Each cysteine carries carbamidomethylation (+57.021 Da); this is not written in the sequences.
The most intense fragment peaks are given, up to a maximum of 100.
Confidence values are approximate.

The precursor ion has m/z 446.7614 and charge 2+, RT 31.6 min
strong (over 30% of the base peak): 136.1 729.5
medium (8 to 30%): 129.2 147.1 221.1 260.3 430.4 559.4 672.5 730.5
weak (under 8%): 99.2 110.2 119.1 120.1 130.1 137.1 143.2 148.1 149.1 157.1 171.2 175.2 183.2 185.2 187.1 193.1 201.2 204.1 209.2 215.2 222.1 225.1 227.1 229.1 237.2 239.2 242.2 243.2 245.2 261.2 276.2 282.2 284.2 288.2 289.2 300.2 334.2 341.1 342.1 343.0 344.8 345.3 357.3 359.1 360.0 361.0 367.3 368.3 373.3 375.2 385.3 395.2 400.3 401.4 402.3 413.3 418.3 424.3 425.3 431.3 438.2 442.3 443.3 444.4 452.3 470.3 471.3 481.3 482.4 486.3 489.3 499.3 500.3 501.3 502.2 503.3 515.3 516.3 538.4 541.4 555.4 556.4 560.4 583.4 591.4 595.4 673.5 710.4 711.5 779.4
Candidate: YGLEGLLK
Est. probability: 99%
Other candidates: none
Explained intensity: 39%
Cleavages seen: 7 of 7
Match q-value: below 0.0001
Residues whose order the peaks leave open: none
What each peak is:
* 129.2 = y1-H2O+
* 147.1 = y1+
* 193.1 = a2+
* 221.1 = b2+
* 242.2 = y2-H2O+
* 243.2 = y2-NH3+
* 260.3 = y2+
* 373.3 = y3+
* 413.3 = y4-NH3+
* 430.4 = y4+
* 431.3 = y4+ isotope
* 541.4 = y5-H2O+
* 559.4 = y5+
* 560.4 = y5+ isotope
* 672.5 = y6+
* 673.5 = y6+ isotope
* 729.5 = y7+
* 730.5 = y7+ isotope

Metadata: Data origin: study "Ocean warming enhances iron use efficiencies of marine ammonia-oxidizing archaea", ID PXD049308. The material is from Nitrosopumilus maritimus SCM1. The proteins had been digested by trypsin. The mass spectrometer was Orbitrap Fusion. Fragments were measured at unit resolution, so match them within 0.5 m/z.